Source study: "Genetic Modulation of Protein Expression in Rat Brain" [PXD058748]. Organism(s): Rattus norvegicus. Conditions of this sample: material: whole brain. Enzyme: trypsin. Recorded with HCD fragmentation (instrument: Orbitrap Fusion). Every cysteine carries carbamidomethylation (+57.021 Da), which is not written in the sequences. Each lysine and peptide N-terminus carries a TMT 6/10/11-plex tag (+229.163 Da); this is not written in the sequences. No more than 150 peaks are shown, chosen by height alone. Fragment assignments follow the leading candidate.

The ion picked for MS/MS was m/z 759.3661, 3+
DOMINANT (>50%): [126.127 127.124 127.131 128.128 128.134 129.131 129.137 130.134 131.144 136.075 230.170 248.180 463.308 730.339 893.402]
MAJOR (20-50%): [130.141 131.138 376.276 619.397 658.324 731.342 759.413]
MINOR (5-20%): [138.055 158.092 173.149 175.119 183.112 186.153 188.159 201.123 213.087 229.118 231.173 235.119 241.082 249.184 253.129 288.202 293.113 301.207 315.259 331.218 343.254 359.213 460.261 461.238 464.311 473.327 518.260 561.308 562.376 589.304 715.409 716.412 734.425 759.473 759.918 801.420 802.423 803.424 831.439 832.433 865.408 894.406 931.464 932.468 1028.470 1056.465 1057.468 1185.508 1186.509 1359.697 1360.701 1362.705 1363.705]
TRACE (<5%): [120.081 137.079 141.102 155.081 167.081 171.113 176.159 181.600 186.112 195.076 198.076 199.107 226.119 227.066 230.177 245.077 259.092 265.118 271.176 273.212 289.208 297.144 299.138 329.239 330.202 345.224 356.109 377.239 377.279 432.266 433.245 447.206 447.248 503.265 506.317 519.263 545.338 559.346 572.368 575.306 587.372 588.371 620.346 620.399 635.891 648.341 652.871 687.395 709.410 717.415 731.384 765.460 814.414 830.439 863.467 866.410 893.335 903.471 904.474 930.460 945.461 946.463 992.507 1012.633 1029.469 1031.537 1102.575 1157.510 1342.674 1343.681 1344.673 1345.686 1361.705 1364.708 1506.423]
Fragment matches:
  376.276 y1+
  463.308 y2+
  562.376 y3+
  619.397 y4+
  734.425 y5+
  863.467 y6+
  992.507 y7+
  301.207 b1+
  461.238 b2+
  518.260 b3+
  730.339 b5+
  893.402 b6+
  1056.465 b7+
  1185.508 b8+
  273.212 a1+
  433.245 a2+
  865.408 a6+
  1028.470 a7+
  1157.510 a8+
  155.081 int GP
  201.123 int EV-CO
  213.087 int PD
  227.066 int ED-H2O
  229.118 int EV
  241.082 int EE-H2O
  245.077 int ED
  259.092 int EE
  265.118 int YE-CO
  293.113 int YE
  136.075 immonium Y
  230.170 cleaved tag
  126.127 reporter
  127.124 reporter
  127.131 reporter
  128.128 reporter
  128.134 reporter
  129.131 reporter
  129.137 reporter
  130.134 reporter
  130.141 reporter
  131.138 reporter
  131.144 reporter
  137.079 immonium Y 13C
  231.173 cleaved tag 13C
  377.279 y1+ 13C
  464.311 y2+ 13C
  519.263 b3+ 13C
  620.399 y4+ 13C
  731.342 b5+ 13C
  866.410 a6+ 13C
  894.406 b6+ 13C
  1029.469 a7+ 13C
  1057.468 b7+ 13C
  1186.509 b8+ 13C
Peptide call: ACGPDYYEVEEDGVSK
How sure: 0.99
Modified residues: only the fixed ones; Calculated mass: 2275.0720 Da; Precursor mass error: +2.0 ppm; Matched intensity: 69%; Protein: Receptor protein-tyrosine kinase (Egfr, A0ABK0LZB0); Species: Rattus norvegicus; Observed mass: 2275.076 Da; Stretches of unproven order: P4-D5